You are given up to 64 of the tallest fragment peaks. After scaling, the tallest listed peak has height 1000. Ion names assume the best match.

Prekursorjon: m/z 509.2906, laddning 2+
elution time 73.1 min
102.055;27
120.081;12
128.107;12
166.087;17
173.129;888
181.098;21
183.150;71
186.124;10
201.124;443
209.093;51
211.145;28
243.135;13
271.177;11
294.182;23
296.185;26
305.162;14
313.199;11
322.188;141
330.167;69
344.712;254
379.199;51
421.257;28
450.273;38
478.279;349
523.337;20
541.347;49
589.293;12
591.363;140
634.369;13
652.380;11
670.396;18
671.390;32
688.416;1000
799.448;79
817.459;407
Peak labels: 166.09 is y1+ +F | 322.19 is y2+ +R | 421.26 is y3+ +V | 478.28 is y4+ +G | 591.36 is y5+ +I | 296.19 is y5++ | 688.42 is y6+ +P | 344.71 is y6++ | 817.46 is y7+ +E | 201.12 is b2+ +SI | 330.17 is b3+ +E | 305.16 is y2-NH3+ | 671.39 is y6-NH3+ | 799.45 is y7-H2O+ | 173.13 is a2+ | 183.15 is internal PI-CO | 211.15 is internal PI | 243.14 is internal IE | 313.20 is internal GVR | 523.34 is internal PIGVR | 102.06 is E immonium | 120.08 is F immonium
Interpretation: SIEPIGVRF (99%)
Monoisotopic mass: 1016.5655 Da
Error: +1.1 ppm
Share of listed intensity explained: 93%
Backbone bonds with an ion: 7 of 8
Taxon: Homo sapiens
Measured neutral mass: 1016.567 Da
Order taken from the database: S1-I2

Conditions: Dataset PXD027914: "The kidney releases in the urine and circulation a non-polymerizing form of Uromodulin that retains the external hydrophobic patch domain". This one is from Homo sapiens. Experimental condition: method: Orbitrap Fusion Lumos, chymotrypsin digest, EThcD. Enzyme used for proteolysis: chymotrypsin. Fragment ions were generated by HCD.